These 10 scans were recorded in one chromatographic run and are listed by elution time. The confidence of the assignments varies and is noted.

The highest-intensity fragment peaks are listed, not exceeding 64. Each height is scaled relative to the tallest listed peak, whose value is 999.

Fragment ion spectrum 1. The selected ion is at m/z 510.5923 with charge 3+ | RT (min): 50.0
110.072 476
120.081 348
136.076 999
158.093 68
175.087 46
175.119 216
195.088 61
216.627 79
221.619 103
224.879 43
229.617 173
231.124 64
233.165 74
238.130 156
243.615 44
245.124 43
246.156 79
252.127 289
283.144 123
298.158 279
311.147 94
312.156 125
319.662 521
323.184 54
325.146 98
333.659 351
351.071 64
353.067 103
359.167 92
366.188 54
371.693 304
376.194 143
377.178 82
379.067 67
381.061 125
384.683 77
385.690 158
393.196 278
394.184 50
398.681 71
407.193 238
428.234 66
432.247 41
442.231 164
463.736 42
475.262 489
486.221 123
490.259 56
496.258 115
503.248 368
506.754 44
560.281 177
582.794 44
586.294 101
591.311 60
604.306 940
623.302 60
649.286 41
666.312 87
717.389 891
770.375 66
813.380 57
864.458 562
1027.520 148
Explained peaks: 175.119 [y1], 376.194 [y3], 475.262 [y4], 604.306 [y5], 717.389 [y6], 864.458 [y7], 1027.520 [y8], 582.794 [y9^2], 195.088 [b2], 366.188 [b3], 503.248 [b4], 252.127 [b4^2], 666.312 [b5], 333.659 [b5^2], 813.380 [b6], 407.193 [b6^2], 463.736 [b7^2], 158.093 [y1-NH3], 245.124 [y2-NH3], 359.167 [y3-NH3], 586.294 [y5-H2O], 175.087 [b3-NH3^2], 486.221 [b4-NH3], 243.615 [b4-NH3^2], 649.286 [b5-NH3], 325.146 [b5-NH3^2], 398.681 [b6-NH3^2], 110.072 [imm(H)], 120.081 [imm(F)], 136.076 [imm(Y)]
Peptide: HGK[+43.0058]HYFIEVNSR
Estimated confidence: probable
Species: Homo sapiens

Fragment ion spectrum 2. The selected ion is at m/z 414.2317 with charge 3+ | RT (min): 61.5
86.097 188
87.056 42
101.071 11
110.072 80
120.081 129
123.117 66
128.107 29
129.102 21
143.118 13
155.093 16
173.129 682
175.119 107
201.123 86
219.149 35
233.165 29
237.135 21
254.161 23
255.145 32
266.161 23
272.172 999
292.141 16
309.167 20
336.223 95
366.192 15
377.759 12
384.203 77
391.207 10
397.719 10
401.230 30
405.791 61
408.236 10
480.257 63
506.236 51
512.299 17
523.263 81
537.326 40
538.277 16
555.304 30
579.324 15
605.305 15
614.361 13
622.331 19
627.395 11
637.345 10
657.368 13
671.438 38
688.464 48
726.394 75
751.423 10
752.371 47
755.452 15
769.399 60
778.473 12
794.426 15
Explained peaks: 175.119 [y1], 272.172 [y2], 657.368 [y5], 794.426 [y6], 397.719 [y6^2], 201.123 [b2], 254.161 [y2-H2O], 255.145 [y2-NH3], 173.129 [a2], 237.135 [internal VH], 309.167 [internal HK[+43.0058]], 384.203 [internal FVH], 408.236 [internal VHK[+43.0058]], 523.263 [internal HK[+43.0058]VD], 555.304 [internal FVHK[+43.0058]], 86.097 [imm(L/I)], 110.072 [imm(H)], 120.081 [imm(F)]
Peptide: SLFVHK[+43.0058]VDPR
Estimated confidence: probable
Species: Homo sapiens

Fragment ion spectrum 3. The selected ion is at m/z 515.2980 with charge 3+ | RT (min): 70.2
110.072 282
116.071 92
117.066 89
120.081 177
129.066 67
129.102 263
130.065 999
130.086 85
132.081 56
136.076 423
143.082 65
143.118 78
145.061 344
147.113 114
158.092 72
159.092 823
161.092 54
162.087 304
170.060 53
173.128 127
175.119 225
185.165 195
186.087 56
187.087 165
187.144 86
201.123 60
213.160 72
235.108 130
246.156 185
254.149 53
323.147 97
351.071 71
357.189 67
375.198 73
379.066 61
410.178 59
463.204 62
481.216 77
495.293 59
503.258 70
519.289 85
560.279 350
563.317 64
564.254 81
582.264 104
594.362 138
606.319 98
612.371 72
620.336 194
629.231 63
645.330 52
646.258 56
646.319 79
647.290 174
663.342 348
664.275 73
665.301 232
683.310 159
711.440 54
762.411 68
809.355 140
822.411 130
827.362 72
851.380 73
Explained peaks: 147.113 [y1], 519.289 [y5], 606.319 [y6], 663.342 [y7], 762.411 [y8], 213.160 [b2], 612.371 [b6], 711.440 [b7], 129.102 [y1-H2O], 130.086 [y1-NH3], 645.330 [y7-H2O], 646.319 [y7-NH3], 495.293 [b5-H2O], 594.362 [b6-H2O], 185.165 [a2]
Peptide: VLQATVVAVGSGSK[+43.0058]GK
Estimated confidence: probable
Species: Homo sapiens

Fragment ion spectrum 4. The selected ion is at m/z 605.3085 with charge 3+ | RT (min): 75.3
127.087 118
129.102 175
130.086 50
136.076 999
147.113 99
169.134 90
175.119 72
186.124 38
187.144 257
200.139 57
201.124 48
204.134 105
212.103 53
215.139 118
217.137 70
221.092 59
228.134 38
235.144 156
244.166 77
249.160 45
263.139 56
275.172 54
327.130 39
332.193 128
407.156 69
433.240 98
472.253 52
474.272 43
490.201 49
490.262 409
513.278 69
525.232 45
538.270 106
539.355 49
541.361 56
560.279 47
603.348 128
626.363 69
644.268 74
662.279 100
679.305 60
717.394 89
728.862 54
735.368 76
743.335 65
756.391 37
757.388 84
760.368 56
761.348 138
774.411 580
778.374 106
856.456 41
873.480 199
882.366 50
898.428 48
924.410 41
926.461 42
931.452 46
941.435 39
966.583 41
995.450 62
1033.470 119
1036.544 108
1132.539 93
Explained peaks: 147.113 [y1], 204.134 [y2], 275.172 [y3], 332.193 [y4], 433.240 [y5], 490.262 [y6], 603.348 [y7], 717.394 [y8], 774.411 [y9], 873.480 [y10], 1036.544 [y11], 221.092 [b2], 407.156 [b4], 679.305 [b6], 778.374 [b7], 941.435 [b8], 129.102 [y1-H2O], 130.086 [y1-NH3], 186.124 [y2-H2O], 472.253 [y6-H2O], 757.388 [y9-NH3], 856.456 [y10-NH3], 662.279 [b6-NH3], 760.368 [b7-H2O], 761.348 [b7-NH3], 924.410 [b8-NH3], 200.139 [internal NL-CO], 228.134 [internal NL], 235.144 [internal VY-CO], 263.139 [internal VY], 136.076 [imm(Y)]
Peptide: YGGETK[+43.0058]VYVGNLGTGAGK
Estimated confidence: probable
Species: Homo sapiens

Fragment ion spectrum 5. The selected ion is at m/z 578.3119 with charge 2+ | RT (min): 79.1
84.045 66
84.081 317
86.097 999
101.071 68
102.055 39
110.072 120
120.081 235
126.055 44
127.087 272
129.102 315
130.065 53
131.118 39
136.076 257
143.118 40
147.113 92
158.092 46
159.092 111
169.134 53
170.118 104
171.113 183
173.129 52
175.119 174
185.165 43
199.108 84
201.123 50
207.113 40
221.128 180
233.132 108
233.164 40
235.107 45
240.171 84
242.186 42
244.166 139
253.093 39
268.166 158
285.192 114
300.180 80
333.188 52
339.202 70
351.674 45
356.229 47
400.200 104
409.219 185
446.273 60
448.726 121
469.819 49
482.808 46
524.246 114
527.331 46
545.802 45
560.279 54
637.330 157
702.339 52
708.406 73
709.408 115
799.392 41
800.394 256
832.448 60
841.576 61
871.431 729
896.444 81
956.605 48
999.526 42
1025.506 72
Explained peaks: 175.119 [y1], 409.219 [y3], 524.246 [y4], 637.330 [y5], 800.394 [y6], 871.431 [y7], 285.192 [b2], 356.229 [b3], 158.092 [y1-NH3], 1025.506 [y8-NH3], 268.166 [b2-NH3], 339.202 [b3-NH3], 207.113 [internal AY-CO], 235.107 [internal AY], 86.097 [imm(L/I)], 120.081 [imm(F)], 136.076 [imm(Y)]
Peptide: IK[+43.0058]AYIDSFR
Estimated confidence: possible
Other possibilities: [+43.0058]-IKAYIDSFR, possible
Localization is not certain.
Species: Homo sapiens

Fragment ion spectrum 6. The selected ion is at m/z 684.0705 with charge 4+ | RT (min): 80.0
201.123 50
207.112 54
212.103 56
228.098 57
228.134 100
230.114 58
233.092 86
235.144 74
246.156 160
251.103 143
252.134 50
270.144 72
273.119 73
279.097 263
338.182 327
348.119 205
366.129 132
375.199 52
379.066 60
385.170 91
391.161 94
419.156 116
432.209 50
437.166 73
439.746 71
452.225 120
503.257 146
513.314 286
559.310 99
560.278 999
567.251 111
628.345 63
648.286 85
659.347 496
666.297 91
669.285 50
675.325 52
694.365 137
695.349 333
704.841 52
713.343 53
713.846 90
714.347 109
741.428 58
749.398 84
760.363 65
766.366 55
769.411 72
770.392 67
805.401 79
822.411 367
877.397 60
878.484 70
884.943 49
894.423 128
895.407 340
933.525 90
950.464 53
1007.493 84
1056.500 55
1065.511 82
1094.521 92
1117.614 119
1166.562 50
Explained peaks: 338.182 [y2], 452.225 [y3], 694.365 [y5], 713.846 [y11^2], 770.392 [y12^2], 884.943 [y15^2], 766.366 [y21^3], 279.097 [b2], 366.129 [b3], 437.166 [b4], 895.407 [y6-NH3], 1065.511 [y8-NH3], 1166.562 [y9-NH3], 704.841 [y11-H2O^2], 1056.500 [y19-NH3^2], 348.119 [b3-H2O], 419.156 [b4-H2O], 251.103 [a2], 212.103 [internal GTA-H2O], 230.114 [internal GTA], 252.134 [internal PAT-H2O], 270.144 [internal PAT], 385.170 [internal PATD], 714.347 [y11^2 iso1]
Peptide: YDSAPATDGSGTALGWTVAW[+31.9898]KNNYR
Estimated confidence: possible

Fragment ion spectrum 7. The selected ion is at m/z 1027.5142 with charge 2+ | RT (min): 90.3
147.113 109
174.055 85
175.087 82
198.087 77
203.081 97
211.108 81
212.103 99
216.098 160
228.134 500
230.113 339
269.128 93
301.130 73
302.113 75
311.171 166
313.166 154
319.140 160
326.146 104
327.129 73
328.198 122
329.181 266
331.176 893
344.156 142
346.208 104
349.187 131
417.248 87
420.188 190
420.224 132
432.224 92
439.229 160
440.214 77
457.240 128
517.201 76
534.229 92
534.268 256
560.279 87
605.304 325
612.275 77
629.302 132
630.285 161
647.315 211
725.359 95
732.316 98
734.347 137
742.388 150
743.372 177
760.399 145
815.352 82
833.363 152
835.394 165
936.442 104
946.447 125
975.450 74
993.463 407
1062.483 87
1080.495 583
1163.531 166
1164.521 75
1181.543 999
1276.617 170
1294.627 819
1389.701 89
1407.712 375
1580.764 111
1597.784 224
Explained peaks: no assignments
Peptide: not identified

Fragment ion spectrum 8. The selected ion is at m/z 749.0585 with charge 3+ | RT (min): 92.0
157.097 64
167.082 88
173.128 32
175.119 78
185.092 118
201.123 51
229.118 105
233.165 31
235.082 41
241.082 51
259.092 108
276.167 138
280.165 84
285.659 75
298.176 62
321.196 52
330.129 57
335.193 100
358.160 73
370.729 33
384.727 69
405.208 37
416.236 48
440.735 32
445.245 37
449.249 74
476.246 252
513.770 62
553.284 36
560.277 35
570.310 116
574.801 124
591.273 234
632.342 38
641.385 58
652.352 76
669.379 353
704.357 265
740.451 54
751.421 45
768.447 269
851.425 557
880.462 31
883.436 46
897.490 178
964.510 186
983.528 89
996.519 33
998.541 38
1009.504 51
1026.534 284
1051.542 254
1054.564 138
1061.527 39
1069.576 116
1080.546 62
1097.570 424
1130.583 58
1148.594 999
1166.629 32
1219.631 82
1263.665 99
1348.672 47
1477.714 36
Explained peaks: 175.119 [y1], 276.167 [y2], 405.208 [y3], 476.246 [y4], 591.273 [y5], 704.357 [y6], 851.425 [y7], 964.510 [y8], 1051.542 [y9], 1148.594 [y10], 574.801 [y10^2], 1219.631 [y11], 1348.672 [y12], 1477.714 [y13], 570.310 [b4], 285.659 [b4^2], 669.379 [b5], 335.193 [b5^2], 768.447 [b6], 384.727 [b6^2], 897.490 [b7], 449.249 [b7^2], 1026.534 [b8], 513.770 [b8^2], 1097.570 [b9], 1130.583 [y10-H2O], 553.284 [b4-NH3], 652.352 [b5-NH3], 751.421 [b6-NH3], 880.462 [b7-NH3], 440.735 [b7-NH3^2], 1009.504 [b8-NH3], 1080.546 [b9-NH3], 641.385 [a5], 740.451 [a6], 998.541 [a8], 1069.576 [a9], 157.097 [internal PS-CO], 167.082 [internal PS-H2O], 173.128 [internal SI-CO], 185.092 [internal PS], 201.123 [internal SI], 229.118 [internal VE], 241.082 [internal EE-H2O], 259.092 [internal EE], 280.165 [internal PSI-H2O], 298.176 [internal PSI], 330.129 [internal EEA], 358.160 [internal VEE], 445.245 [internal PSIF]
Peptide: RNQK[+43.0058]VVEEAPSIFLDAETR
Estimated confidence: likely
Other possibilities: [+43.0058]-RNQKVVEEAPSIFLDAETR, unlikely
Localization is not certain.
Species: Homo sapiens

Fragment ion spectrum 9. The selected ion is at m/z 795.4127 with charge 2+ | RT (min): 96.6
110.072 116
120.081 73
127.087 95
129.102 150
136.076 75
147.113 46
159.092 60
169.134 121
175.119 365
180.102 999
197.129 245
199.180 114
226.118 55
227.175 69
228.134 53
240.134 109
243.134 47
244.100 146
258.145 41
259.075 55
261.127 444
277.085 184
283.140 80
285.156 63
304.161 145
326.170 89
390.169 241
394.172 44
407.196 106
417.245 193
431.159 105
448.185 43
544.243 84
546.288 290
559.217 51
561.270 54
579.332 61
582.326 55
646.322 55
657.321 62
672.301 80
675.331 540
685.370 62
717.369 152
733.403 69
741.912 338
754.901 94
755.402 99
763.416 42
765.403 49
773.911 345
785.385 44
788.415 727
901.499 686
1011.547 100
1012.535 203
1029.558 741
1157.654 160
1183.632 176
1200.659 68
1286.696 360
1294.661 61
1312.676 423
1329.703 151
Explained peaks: 175.119 [y1], 304.161 [y2], 417.245 [y3], 546.288 [y4], 675.331 [y5], 788.415 [y6], 901.499 [y7], 1029.558 [y8], 1200.659 [y9], 1329.703 [y10], 261.127 [b2], 390.169 [b3], 561.270 [b4], 657.321 [y5-H2O], 1011.547 [y8-H2O], 1012.535 [y8-NH3], 1183.632 [y9-NH3], 1312.676 [y10-NH3], 197.129 [b2-CH4SO], 326.170 [b3-CH4SO], 544.243 [b4-NH3], 672.301 [b5-NH3], 785.385 [b6-NH3], 763.416 [prec-CH4SO^2], 199.180 [internal LL-CO], 227.175 [internal LL], 243.134 [internal LE], 259.075 [internal M[+15.9949]E-H2O], 277.085 [internal M[+15.9949]E], 448.185 [internal M[+15.9949]EK[+43.0058]]
Peptide: IM[+15.9949]EK[+43.0058]QLLEELER
Estimated confidence: probable
Species: Homo sapiens

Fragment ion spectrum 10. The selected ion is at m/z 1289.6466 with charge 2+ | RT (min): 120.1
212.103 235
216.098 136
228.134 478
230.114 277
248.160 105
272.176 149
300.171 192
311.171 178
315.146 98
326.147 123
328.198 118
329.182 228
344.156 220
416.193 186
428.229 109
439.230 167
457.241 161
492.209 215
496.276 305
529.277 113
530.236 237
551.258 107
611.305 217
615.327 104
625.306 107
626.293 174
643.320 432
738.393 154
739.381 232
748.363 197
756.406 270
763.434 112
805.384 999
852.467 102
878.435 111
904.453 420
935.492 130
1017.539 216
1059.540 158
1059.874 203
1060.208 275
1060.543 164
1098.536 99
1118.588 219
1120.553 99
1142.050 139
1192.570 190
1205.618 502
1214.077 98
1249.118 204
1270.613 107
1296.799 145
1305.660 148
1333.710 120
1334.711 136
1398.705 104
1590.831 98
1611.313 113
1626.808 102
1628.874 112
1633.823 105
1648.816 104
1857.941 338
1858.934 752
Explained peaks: 248.160 [y2], 496.276 [y4], 611.305 [y5], 748.363 [y6], 805.384 [y7], 904.453 [y8], 1017.539 [y9], 1118.588 [y10], 1205.618 [y11], 1333.710 [y12], 1590.831 [y14], 1059.540 [b11], 1060.543 [b11 iso1], 1334.711 [y12 iso1]
Peptide: LLTSGTTEANAWKSTLVGHDTFTK
Estimated confidence: probable
Species: Streptomyces avidinii
Cleavage: one end was not made by the enzyme

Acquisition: Taxon: Homo sapiens. Conditions of this sample: strain: SH-SY5Y; material: cells; genotype: stably expressing Tau minigene; treatment: Tau minigene pre-mRNA probe pull-down; extract: RNA antisense purification after UV crosslinking. Digestion: trypsin. Note that the data were acquired on Q Exactive HF with HCD fragmentation.